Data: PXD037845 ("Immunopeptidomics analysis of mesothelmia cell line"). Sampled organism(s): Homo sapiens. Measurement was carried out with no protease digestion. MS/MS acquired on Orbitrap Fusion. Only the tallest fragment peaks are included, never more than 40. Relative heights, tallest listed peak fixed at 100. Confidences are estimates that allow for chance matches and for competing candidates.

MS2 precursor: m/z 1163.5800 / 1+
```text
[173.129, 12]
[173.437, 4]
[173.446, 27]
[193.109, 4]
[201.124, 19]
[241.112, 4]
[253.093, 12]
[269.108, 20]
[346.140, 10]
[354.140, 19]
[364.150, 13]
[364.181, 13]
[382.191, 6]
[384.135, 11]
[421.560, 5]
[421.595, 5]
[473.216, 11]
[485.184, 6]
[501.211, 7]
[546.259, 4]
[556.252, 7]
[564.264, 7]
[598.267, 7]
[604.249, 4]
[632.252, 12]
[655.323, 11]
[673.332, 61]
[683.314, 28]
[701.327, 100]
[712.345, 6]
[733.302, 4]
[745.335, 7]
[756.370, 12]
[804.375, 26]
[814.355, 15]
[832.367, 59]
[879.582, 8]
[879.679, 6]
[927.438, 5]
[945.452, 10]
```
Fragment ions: 201.124 b2 +TV | 564.264 b5 +FTD | 701.327 b6 +H | 832.367 b7 +M | 945.452 b8 +L | 546.259 b5-H2O | 683.314 b6-H2O | 814.355 b7-H2O | 927.438 b8-H2O | 173.129 a2 | 673.332 a6 | 804.375 a7 | 241.112 internal HM-CO | 253.093 internal DH | 269.108 internal HM | 346.140 internal FTD-H2O | 354.140 internal TDH | 364.150 internal FTD | 382.191 internal HML | 384.135 internal DHM | 485.184 internal TDHM | 501.211 internal FTDH
Best hit: TVFTDHMLTV (prob. 0.99)
Elemental formula: C52H82N12O16S; Calculated mass: 1162.5692 Da; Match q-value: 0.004; Protein: Branched-chain-amino-acid aminotransferase, cytosolic (BCAT1, P54687); Residues: 51-60; Order not shown by the fragments: T1-V2, F3-D5, T9-V10